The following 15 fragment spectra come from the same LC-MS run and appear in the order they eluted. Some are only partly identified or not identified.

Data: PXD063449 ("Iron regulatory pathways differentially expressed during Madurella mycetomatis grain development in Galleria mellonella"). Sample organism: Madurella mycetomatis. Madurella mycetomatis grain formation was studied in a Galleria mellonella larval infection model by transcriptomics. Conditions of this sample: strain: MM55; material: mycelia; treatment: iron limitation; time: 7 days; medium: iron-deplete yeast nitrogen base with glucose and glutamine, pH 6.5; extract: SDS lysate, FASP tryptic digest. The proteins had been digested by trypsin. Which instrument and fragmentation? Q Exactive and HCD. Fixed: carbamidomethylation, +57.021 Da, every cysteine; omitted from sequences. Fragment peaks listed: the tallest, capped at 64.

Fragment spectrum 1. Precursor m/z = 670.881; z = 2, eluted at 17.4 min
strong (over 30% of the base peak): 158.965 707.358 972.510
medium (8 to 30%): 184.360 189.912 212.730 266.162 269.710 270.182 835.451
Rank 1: GVIVHKPNHPSR - fairly confident, 90%
Formula: C59H97N21O15; Intensity explained: 63%; Protein match: Mannose-1-phosphate guanyltransferase (MMYC01_202728, A0A175WDH5); Specificity: one end was not made by the enzyme
Identified fragments:
y6: 707.358
y7: 835.451
y8: 972.510
b3: 270.182
internal-HK: 266.162

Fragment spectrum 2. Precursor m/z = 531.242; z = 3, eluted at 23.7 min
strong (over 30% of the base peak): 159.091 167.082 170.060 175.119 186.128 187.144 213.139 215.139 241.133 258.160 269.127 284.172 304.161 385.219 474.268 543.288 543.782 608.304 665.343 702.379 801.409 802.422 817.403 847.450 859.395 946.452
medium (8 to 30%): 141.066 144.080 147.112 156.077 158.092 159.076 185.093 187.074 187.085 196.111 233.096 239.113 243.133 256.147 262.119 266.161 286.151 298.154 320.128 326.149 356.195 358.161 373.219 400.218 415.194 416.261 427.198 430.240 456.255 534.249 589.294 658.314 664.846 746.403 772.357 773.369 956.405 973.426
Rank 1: WVGEFNSNDSATHK - confident, 99%
Formula: C69H98N20O24; Intensity explained: 22%; Protein match: Rab GDP dissociation inhibitor (MMYC01_210451, A0A175VNN4); Specificity: one end was not made by the enzyme
Identified fragments:
y1: 147.112
y2: 284.172
y3: 385.219
y4: 456.255
y5: 543.288
y6: 658.314
y7: 772.357
y8: 859.395
y9: 973.426
y2-H2O: 266.161
y9-NH3: 956.405
a2: 258.160
Imm-W: 159.091

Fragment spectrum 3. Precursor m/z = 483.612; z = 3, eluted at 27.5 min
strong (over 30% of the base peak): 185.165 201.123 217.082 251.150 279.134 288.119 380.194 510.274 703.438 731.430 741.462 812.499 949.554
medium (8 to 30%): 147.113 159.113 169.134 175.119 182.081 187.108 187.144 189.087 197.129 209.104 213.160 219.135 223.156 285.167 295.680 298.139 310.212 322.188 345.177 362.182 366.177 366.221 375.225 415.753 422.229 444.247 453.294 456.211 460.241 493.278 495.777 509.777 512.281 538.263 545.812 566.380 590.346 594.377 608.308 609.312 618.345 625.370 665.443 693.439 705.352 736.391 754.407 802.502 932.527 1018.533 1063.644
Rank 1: VSEALHAGRPVIVT - fairly confident, 90%
Formula: C64H109N19O19; Intensity explained: 32%; Protein match: Trehalose phosphorylase (MMYC01_207158, A0A175W0C2); Specificity: one end was not made by the enzyme
Identified fragments:
y2: 219.135
y7: 741.462
y8: 812.499
y9: 949.554
b2: 187.108
b10: 1018.533
b10 2+: 509.777
y2-H2O: 201.123
y9-NH3: 932.527
b3-H2O: 298.139
a2: 159.113
internal-AGR: 285.167
internal-SEA: 288.119
internal-PVI: 310.212
internal-ALH: 322.188
internal-HAGR: 422.229

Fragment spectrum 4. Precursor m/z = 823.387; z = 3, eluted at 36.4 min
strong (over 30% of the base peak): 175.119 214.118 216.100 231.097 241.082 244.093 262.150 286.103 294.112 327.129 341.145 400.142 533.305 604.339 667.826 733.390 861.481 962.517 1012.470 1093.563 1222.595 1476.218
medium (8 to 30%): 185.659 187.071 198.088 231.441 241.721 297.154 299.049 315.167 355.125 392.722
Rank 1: VNTELGEEEDQEMTKEAGTSLR picked at isotope +2 - fairly confident, 90%
Formula: C99H164N28O43S; Intensity explained: 53%; Protein match: eIF-2-alpha kinase activator GCN1 (MMYC01_202657, A0A175WD14)
Identified fragments:
y1: 175.119
y5: 533.305
y6: 604.339
y7: 733.390
y8: 861.481
y9: 962.517
y10: 1093.563
y11: 1222.595
b2: 214.118
b3: 315.167
b3-H2O: 297.154
internal-GE: 187.071
internal-TE: 231.097
internal-DQ: 244.093

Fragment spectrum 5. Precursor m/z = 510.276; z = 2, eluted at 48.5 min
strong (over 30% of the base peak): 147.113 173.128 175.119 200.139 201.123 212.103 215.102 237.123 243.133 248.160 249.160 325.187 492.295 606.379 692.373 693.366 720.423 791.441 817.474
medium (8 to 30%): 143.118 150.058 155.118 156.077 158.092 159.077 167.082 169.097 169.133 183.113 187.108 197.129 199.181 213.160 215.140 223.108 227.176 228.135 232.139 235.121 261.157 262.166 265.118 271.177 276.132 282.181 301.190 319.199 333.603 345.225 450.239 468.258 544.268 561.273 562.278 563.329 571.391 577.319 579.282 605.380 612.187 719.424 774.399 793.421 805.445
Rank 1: VDLIEMATK - confident, 99%
Formula: C44H78N10O15S; Intensity explained: 16%; Specificity: one end was not made by the enzyme
Identified fragments:
y1: 147.113
y2: 248.160
y3: 319.199
y4: 450.239
y5: 579.282
y6: 692.373
y7: 805.445
b2: 215.102
y3-H2O: 301.190
y5-H2O: 561.273
a2: 187.108

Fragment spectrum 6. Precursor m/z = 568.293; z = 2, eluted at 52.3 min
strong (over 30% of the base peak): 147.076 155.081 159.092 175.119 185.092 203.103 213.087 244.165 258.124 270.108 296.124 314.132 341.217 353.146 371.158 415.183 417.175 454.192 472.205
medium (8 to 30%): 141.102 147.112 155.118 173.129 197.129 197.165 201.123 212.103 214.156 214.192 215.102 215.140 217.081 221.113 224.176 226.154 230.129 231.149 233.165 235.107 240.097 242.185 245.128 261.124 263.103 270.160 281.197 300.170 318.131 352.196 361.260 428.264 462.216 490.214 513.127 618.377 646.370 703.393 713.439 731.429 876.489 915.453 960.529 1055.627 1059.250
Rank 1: KIWAFGPDTT - confident, 98%
Formula: C54H78N12O15; Intensity explained: 36%; Protein match: Elongation factor 2 (MMYC01_204380, A0A175W8E2); Specificity: one end was not made by the enzyme
Identified fragments:
y2: 221.113
y5: 490.214
b2: 242.185
b3: 428.264
b5: 646.370
b6: 703.393
b6 2+: 352.196
y2-H2O: 203.103
y3-H2O: 318.131
y4-H2O: 415.183
y5-H2O: 472.205
b2-H2O: 224.176
a2: 214.192
a5: 618.377
internal-GPD: 270.108
internal-PDT-H2O: 296.124
internal-PDT: 314.132
internal-GPDT: 371.158
internal-FGPD: 417.175
internal-WAFG: 462.216
Imm-W: 159.092

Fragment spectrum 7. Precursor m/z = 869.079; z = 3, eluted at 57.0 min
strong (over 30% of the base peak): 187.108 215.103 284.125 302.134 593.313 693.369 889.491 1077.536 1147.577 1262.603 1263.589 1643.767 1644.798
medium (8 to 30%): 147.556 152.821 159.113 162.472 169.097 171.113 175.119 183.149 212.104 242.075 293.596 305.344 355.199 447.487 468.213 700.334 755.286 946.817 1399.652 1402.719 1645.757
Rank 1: VDSVASATTEPFHDEEPVASVFNR picked at isotope +1 - fairly confident, 90%
Formula: C113H170N30O41; Intensity explained: 54%; Protein match: Heterokaryon incompatibility protein 6, OR allele (MMYC01_202269, A0A175VRN8)
Identified fragments:
y1: 175.119
y6: 693.369
y8: 889.491
y10: 1147.577
y11: 1262.603
y12: 1399.652
y12 2+: 700.334
b2: 215.103
b3: 302.134
b3-H2O: 284.125
a2: 187.108
internal-VA: 171.113
internal-PVAS: 355.199

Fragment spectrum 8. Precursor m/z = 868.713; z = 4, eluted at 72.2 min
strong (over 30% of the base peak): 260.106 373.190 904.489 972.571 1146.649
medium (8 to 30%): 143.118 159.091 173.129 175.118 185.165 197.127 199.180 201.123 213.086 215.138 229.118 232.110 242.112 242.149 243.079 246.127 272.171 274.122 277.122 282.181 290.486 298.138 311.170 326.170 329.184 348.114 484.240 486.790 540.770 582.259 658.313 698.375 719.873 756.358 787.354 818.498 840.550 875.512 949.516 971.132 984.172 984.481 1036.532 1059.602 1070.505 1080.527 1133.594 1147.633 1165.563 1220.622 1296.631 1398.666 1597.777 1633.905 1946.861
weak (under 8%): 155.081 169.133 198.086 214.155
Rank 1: VCIIQSLTMESPGRDPVVIDLSSPGSLETLKK picked at isotope +2 - fairly confident, 90%
Formula: C150H257N39O50S2; Intensity explained: 32%; Protein match: Rho GDP-dissociation inhibitor (MMYC01_201583, A0A175WCD7)
Identified fragments:
y7: 818.498
y8: 875.512
y9: 972.571
y9 2+: 486.790
y10: 1059.602
b2: 260.106
b3: 373.190
b13-H2O: 1398.666
a2: 232.110
internal-SPG: 242.112
internal-IQS-H2O: 311.170
internal-IQS: 329.184
internal-PGSLE: 484.240

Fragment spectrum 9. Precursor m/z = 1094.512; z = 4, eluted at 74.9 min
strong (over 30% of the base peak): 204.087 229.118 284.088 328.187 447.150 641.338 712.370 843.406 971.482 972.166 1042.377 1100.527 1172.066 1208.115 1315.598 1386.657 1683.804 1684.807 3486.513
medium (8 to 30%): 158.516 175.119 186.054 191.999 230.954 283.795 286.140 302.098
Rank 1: EGDYICECVHETGSLVAVDLVEVNPSLATNEMQAHETVR picked at isotope +3 - tentative, 60%
Identified fragments:
y1: 175.119
y5: 641.338
y6: 712.370
y8: 971.482
y9: 1100.527
y11: 1315.598
y12: 1386.657
y15: 1683.804
b3: 302.098
b3-H2O: 284.088
b4-H2O: 447.150
internal-DL: 229.118
internal-AVD: 286.140
internal-VDL: 328.187
y15 13C: 1684.807

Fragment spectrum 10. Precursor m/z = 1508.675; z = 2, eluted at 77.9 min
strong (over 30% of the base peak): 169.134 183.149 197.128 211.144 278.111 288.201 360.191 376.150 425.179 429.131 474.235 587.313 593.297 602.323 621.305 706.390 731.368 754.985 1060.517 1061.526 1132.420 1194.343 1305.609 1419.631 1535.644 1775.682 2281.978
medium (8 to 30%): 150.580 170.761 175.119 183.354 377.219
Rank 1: IPVYNFPYDIEEDDEDTVEENAELR picked at isotope +2 - fairly confident, 90%
Formula: C132H192N30O51; Intensity explained: 59%; Protein match: Septin spn3 (MMYC01_201284, A0A175WFT3)
Identified fragments:
y1: 175.119
y2: 288.201
y5: 602.323
y6: 731.368
y9: 1060.517
y12: 1419.631
b2: 211.144
b5: 587.313
y15-NH3: 1775.682
a2: 183.149
internal-PVY: 360.191
internal-PYD: 376.150
internal-YNF: 425.179
internal-PVYN: 474.235
internal-PVYNF: 621.305
y9 13C: 1061.526

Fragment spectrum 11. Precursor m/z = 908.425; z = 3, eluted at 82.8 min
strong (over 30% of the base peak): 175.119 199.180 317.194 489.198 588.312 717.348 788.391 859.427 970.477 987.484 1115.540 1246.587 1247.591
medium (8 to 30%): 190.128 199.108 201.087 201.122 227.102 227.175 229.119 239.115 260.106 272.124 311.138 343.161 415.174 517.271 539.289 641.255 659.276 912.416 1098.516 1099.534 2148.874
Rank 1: LIAGDDTPEFDSTLMQQAAEAAEAAR picked at isotope +2 - fairly confident, 90%
Formula: C114H181N31O44S; Intensity explained: 80%; Protein match: Transcription factor hoxa13 (MMYC01_201822, A0A175WFH4)
Identified fragments:
y1: 175.119
y3: 317.194
y5: 517.271
y6: 588.312
y7: 717.348
y8: 788.391
y9: 859.427
y10: 987.484
y11: 1115.540
y12: 1246.587
b2: 227.175
b9: 912.416
y11-NH3: 1098.516
a2: 199.180
internal-TP: 199.108
internal-AE: 201.087
internal-PE: 227.102
internal-MQ: 260.106
internal-AAE: 272.124
internal-AAEA: 343.161
internal-PEFD: 489.198
y12 13C: 1247.591

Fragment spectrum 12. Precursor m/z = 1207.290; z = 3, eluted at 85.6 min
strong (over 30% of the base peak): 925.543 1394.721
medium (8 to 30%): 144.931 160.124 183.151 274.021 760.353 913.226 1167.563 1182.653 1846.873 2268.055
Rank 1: APEVDEPSRWPPASPIDPLAVPDAADPVVQDLVR picked at isotope +1 - tentative, 60%
Identified fragments:
y8: 925.543
y11: 1182.653
y13: 1394.721
b10: 1167.563
b14 2+: 760.353

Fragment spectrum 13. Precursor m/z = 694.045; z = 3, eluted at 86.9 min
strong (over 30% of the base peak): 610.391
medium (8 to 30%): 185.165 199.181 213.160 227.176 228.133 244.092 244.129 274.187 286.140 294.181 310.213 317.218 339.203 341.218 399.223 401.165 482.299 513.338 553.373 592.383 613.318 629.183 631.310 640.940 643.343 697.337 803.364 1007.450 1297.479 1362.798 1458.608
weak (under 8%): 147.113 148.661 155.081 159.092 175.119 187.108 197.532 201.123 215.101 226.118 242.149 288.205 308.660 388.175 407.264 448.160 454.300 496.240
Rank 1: LLMDGLLQDVGAAGDPPVLGK picked at isotope +1 - fairly confident, 90%
Formula: C92H155N23O29S; Intensity explained: 43%; Protein match: Cullin-associated NEDD8-dissociated protein 1, C-terminal part (MMYC01_205763, A0A175W2L0)
Identified fragments:
y1: 147.113
y3: 317.218
y5: 513.338
y6: 610.391
b2: 227.176
b6: 643.343
y2-NH3: 187.108
a2: 199.181
internal-VGA: 228.133
internal-AGD: 244.092
internal-DGL: 286.140
internal-PPV: 294.181
internal-PVL: 310.213
internal-DGLL: 399.223
internal-PPVL: 407.264

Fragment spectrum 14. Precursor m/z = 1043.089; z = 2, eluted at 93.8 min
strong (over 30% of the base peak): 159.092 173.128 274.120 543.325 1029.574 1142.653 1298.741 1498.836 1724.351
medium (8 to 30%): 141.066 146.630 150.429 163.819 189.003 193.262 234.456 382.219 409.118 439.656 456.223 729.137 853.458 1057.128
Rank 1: SISWISLGVLNSATLGPLTR - fairly confident, 90%
Formula: C94H157N25O28; Intensity explained: 54%; Protein match: Protein ecm33 (MMYC01_201119, A0A175WE26); Specificity: one end was not made by the enzyme
Identified fragments:
y5: 543.325
y10: 1029.574
y11: 1142.653
y13: 1298.741
b4-H2O: 456.223
a2: 173.128
internal-SW: 274.120
Imm-W: 159.092

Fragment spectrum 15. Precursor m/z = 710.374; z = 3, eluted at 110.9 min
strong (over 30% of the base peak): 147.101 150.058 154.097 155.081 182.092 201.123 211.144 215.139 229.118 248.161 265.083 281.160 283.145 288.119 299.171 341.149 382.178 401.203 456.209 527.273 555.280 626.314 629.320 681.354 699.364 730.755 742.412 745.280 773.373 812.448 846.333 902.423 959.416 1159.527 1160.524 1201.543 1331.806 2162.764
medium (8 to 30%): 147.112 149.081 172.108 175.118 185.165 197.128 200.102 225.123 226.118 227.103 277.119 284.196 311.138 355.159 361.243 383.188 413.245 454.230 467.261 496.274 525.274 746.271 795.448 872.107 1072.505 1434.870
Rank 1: TPQEVAFEAADLIYFALTK picked at isotope +2 - confident, 98%
Formula: C100H151N21O30; Intensity explained: 21%; Protein match: Histidine biosynthesis trifunctional protein (MMYC01_200624, A0A175WIR1)
Identified fragments:
y1: 147.112
y2: 248.161
y3: 361.243
y6: 742.412
b4: 456.209
b5: 555.280
b6: 626.314
b7: 773.373
b8: 902.423
b11: 1159.527
a3: 299.171
b11 13C: 1160.524